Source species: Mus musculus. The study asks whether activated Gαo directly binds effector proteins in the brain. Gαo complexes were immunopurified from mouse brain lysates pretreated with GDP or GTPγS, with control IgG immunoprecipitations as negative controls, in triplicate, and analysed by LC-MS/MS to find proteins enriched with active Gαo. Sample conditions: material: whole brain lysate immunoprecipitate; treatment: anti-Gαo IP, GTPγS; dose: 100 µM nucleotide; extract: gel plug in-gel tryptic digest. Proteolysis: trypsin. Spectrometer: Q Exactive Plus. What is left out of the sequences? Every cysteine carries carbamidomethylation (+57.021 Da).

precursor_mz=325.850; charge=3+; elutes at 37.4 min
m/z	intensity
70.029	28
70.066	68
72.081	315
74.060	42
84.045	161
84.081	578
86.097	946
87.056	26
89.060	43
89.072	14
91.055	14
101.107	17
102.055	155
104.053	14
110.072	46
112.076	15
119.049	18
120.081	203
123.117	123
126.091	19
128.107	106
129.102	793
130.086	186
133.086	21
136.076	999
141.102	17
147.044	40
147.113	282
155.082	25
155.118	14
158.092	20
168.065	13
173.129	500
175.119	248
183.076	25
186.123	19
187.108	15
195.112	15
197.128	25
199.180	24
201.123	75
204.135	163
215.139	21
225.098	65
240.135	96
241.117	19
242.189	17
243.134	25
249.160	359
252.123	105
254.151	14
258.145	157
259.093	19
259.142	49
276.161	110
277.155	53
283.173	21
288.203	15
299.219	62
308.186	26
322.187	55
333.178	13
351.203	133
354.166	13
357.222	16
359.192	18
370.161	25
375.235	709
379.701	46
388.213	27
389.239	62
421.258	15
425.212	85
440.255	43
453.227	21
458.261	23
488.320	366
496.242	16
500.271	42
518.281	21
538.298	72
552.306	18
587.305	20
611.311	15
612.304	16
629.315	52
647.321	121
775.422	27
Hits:
1. SLKEEIEK (prob. 0.95)
PTMs: none
Chemical formula: C42H74N10O16
Backbone bonds with an ion: 5 of 7
Precursor neutral mass: 974.528 Da
Interpreted peaks: 74.060 y(1)^2; 84.045 imm(E-H2O); 84.081 imm(K-NH3); 86.097 imm(L/I); 101.107 imm(K); 102.055 imm(E); 129.102 y(1)-H2O; 130.086 y(1)-NH3; 147.113 y(1); 173.129 a(2); 201.123 b(2); 258.145 y(2)-H2O; 259.142 y(6)^3; 379.701 y(6)-NH3^2; 388.213 y(6)^2; 389.239 y(3); 440.255 b(4)-H2O; 458.261 b(4); 500.271 y(4)-H2O; 518.281 y(4); 587.305 b(5); 629.315 y(5)-H2O; 647.321 y(5); 775.422 y(6)